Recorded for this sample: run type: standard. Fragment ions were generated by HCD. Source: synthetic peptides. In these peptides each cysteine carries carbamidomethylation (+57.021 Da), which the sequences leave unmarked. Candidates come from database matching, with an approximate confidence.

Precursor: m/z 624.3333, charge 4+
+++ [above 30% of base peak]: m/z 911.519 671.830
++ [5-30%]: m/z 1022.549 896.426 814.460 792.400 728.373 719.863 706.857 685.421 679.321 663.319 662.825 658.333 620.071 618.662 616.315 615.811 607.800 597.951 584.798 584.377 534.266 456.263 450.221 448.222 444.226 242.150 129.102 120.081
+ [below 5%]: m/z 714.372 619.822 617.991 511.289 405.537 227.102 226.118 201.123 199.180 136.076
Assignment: HYKSASPQPAFQIQPETPLNLK, good, 90%
Modifications: none
Molecular formula: C114H176N30O33
Precursor error: +1.0 ppm
Explained intensity: 82%
Bond coverage: 9 of 21
Residues the ladder does not order: H1-Q8, P9-A10, P18-K22
Assigned peaks: 120.081 is immonium F, 129.102 is y1-H2O, 136.076 is immonium Y, 226.118 is internal-PQ, 227.102 is internal-PE, 242.150 is internal-QI, 405.537 is b11^3, 444.226 is internal-QPAF, 448.222 is b12^3, 450.221 is b8^2, 456.263 is y8^2, 511.289 is y9-H2O^2, 534.266 is b10^2, 584.377 is y5, 607.800 is b11^2, 620.071 is prec-NH3^4, 662.825 is b12-H2O^2, 663.319 is b12-NH3^2, 671.830 is b12^2, 685.421 is y6, 719.863 is b13-NH3^2, 728.373 is b13^2, 792.400 is b14^2, 814.460 is y7, 911.519 is y8, 1022.549 is y9-NH3